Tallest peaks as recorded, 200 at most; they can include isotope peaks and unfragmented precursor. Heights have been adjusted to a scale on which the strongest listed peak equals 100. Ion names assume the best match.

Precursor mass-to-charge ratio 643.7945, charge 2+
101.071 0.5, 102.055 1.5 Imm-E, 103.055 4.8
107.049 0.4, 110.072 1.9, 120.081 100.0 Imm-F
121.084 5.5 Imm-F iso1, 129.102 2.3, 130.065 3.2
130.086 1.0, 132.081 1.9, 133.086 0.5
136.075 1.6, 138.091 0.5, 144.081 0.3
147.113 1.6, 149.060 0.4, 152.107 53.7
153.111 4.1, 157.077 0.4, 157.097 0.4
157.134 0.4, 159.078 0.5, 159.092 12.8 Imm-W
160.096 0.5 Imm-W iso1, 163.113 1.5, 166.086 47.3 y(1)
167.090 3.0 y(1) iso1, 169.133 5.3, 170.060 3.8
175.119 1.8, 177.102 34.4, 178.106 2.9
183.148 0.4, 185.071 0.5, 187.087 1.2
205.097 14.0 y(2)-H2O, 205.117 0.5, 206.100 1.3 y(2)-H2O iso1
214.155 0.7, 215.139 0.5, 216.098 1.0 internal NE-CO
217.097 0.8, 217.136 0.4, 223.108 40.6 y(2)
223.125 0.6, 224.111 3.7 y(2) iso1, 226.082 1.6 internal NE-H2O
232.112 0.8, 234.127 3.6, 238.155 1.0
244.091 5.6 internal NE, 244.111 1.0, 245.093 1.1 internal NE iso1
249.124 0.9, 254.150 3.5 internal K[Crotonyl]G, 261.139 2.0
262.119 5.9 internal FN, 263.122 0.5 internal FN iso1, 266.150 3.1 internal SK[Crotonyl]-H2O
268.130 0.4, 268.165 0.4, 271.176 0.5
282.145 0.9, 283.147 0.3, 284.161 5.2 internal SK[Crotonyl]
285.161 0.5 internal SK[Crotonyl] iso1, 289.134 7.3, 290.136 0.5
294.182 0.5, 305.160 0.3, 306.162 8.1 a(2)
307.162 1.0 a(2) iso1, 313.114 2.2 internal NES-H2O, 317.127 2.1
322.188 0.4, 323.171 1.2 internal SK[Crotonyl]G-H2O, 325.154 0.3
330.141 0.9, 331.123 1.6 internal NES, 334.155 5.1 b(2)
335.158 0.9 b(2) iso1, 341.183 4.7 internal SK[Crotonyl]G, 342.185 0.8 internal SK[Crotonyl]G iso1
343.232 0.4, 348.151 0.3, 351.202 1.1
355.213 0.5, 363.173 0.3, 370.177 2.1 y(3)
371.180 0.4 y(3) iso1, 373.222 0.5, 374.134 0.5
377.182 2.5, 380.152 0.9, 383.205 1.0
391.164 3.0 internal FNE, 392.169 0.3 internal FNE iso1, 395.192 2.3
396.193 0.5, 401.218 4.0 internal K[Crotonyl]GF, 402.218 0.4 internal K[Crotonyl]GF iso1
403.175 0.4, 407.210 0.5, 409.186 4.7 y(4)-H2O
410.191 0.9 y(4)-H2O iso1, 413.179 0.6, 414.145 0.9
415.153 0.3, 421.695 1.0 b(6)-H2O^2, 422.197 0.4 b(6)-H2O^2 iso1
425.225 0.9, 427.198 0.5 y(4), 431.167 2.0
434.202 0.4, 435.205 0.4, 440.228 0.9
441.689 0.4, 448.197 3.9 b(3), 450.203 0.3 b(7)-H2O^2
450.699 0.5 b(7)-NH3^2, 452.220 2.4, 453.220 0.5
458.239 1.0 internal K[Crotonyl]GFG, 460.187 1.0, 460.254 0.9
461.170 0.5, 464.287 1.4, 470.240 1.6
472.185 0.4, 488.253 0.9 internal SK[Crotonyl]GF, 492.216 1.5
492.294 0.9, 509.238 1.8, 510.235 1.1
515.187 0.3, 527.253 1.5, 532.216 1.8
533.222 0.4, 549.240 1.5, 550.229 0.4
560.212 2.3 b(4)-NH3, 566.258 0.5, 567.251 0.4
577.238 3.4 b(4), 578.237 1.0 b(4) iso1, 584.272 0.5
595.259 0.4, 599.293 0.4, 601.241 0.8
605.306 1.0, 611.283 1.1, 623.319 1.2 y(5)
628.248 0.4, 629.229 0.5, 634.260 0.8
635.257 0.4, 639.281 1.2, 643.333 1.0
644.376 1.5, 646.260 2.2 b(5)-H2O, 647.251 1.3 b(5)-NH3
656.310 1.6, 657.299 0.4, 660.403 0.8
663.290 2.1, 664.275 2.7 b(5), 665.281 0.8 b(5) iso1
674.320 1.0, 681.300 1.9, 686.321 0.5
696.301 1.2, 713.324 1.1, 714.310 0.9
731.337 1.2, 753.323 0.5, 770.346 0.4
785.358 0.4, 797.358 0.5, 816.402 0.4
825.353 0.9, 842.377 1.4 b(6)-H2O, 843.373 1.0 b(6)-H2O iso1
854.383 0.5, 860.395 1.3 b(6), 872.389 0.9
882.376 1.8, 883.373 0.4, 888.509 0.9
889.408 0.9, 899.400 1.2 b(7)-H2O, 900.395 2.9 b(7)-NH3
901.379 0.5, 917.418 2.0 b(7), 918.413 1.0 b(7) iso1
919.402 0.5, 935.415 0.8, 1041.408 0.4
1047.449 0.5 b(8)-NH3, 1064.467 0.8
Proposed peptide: WFNESK[Crotonyl]GFGF
Estimated confidence: strong, 90%
Competing matches: none
PTMs: crotonylation on K6 | Calculated mass: 1285.5768 Da | Precursor mass error: -1.8 ppm | Bonds covered: 8 of 9 | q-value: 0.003 | Cleavage: one end was not made by the enzyme | Order not fixed by the main ion series: W1-F2

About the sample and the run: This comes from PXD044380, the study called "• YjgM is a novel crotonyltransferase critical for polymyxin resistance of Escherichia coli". Sample source (organism): Escherichia coli. Sample details: material: whole-cell protein; genotype: wild type; extract: crotonyl-lysine peptide enrichment. The peptides come from proteins digested with trypsin. Mass spectrometer Q Exactive, fragmentation HCD.